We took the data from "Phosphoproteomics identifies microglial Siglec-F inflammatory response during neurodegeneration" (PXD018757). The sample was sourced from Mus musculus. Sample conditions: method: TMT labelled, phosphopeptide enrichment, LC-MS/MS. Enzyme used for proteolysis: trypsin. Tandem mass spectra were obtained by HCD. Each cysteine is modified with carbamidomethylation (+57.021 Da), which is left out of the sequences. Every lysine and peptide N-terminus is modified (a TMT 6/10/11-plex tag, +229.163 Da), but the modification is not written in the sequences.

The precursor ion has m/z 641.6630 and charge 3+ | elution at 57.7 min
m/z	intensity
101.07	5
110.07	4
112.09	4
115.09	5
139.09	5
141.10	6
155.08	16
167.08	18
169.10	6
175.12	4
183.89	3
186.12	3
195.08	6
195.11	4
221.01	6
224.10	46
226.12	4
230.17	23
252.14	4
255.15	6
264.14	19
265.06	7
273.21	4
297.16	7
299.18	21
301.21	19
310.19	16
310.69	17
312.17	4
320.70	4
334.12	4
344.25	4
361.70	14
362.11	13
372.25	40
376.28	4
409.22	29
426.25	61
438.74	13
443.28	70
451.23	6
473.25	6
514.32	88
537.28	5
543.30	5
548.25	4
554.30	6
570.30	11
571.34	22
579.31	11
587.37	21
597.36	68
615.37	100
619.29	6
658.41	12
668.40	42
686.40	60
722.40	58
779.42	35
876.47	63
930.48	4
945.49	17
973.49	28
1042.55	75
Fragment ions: b5 615.37, b4 514.32, y11-H3PO4 1042.55, b3 443.28, b5-H2O 597.36, y9 876.47, y4 426.25, b6 686.40, y7 722.40, b6-H2O 668.40, b2 372.25, y8 779.42, y4-NH3 409.22, whole tag 230.17, a5 587.37, b1 301.21, y10-H3PO4 945.49, PG internal 155.08, y7(2+) 361.70, y9(2+) 438.74, PPS(+79.97) internal 362.11, a6 658.41, y12-H3PO4(2+) 570.30, PS(+79.97) internal 265.06, PAQ internal 297.16, y2-NH3 255.15, y10-H3PO4(2+) 473.25, y5 554.30, AP-CO internal 141.10, y12(2+) 619.29, PGPAQ internal 451.23, AP internal 169.10, immonium Q 101.07, y5-NH3 537.28, a1 273.21, y1 175.12, QP internal 226.12, a2 344.25, immonium R-NH3 112.09, PP internal 195.11, y3-NH3 312.17, PGP internal 252.14
Sequence: AAAATAPPS(+79.97)PGPAQPGPR [confident]
PTMs: phosphorylation on S9; Source protein: Sterile alpha motif domain-containing protein 1 (Samd1, D3YXK1); Residues: 142-159; Taxon: Mus musculus; Measured neutral mass: 1921.967 Da